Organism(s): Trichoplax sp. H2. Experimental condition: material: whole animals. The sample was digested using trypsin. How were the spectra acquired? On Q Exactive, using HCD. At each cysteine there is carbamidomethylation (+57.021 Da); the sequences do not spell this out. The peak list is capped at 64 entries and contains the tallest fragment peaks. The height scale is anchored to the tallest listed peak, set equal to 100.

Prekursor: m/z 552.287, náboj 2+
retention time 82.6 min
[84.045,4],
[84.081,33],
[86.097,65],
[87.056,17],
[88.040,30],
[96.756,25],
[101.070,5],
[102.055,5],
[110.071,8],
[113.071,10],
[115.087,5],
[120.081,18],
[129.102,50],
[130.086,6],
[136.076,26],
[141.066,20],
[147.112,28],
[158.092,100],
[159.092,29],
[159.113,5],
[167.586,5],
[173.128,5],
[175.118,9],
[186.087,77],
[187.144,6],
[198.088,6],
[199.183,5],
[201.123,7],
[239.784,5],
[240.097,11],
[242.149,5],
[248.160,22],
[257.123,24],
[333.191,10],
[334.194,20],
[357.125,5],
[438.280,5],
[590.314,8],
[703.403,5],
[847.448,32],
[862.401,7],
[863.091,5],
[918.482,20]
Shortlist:
#1 NAAGSLNIDTK [very high, 99%]
Modified residues: none; Chemical formula: C45H78N14O18; Monoisotopic mass: 1102.5619 Da; Backbone bonds with an ion: 6 of 10; Source protein: long-chain-fatty-acid--CoA ligase (TRIADDRAFT_36885, B3RIX4); Protein positions: 623-633
Peak identities: 84.081 (immonium K-NH3), 86.097 (immonium L/I), 87.056 (a(1)), 88.040 (immonium D), 129.102 (y(1)-H2O), 130.086 (y(1)-NH3), 147.112 (y(1)), 158.092 (a(2)), 173.128 (internal-SL-CO), 186.087 (b(2)), 201.123 (internal-SL), 240.097 (b(3)-NH3), 248.160 (y(2)), 257.123 (b(3)), 590.314 (y(5)), 703.403 (y(6)), 847.448 (y(8)), 918.482 (y(9))